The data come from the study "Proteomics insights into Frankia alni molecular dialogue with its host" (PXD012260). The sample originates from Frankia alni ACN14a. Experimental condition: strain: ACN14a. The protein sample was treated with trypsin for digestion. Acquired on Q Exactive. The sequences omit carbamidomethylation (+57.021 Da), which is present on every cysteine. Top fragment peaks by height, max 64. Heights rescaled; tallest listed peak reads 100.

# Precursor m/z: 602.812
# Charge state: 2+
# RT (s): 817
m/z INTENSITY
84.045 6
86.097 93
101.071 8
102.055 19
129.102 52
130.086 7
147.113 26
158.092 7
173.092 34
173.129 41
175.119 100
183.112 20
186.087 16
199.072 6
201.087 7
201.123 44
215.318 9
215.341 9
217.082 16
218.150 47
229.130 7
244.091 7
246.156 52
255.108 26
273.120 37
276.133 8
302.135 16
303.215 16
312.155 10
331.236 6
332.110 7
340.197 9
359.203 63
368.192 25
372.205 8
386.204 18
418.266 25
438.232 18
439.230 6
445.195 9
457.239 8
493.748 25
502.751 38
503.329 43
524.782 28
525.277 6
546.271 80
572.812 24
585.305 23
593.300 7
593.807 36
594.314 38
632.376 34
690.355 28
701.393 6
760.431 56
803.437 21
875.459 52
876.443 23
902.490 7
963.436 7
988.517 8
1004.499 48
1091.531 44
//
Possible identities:
1. LSEDQESLRK: 0.99
Mods: none
Molecular formula: C49H85N15O20
Calculated mass: 1203.6095 Da
Intensity explained: 56%
Bond coverage: 8 of 9
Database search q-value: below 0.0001
Protein: Acyl-CoA dehydrogenase (FRAAL3160, Q0RL01)
Protein positions: 6-15
Taxon: Frankia alni
Neutral mass: 1203.609 Da
Order not shown by the fragments: S7-L8
Assignments: 84.045 [imm(E-18)] | 86.097 [imm(L/I)] | 101.071 [imm(Q)] | 102.055 [imm(E)] | 129.102 [y1-18] | 130.086 [y1-17] | 147.113 [y1] | 173.129 [a2] | 183.112 [b2-18] | 199.072 [internal-SE-18] | 201.123 [b2] | 217.082 [internal-SE] | 244.091 [internal-DQ] | 303.215 [y2] | 312.155 [b3-18] | 332.110 [internal-SED] | 372.205 [y6-17^2] | 438.232 [y7^2] | 445.195 [b4] | 493.748 [y8-18^2] | 502.751 [y8^2] | 503.329 [y4] | 546.271 [y9^2] | 593.807 [precursor-18^2] | 594.314 [precursor-18^2 13C] | 632.376 [y5] | 760.431 [y6] | 875.459 [y7] | 1004.499 [y8] | 1091.531 [y9]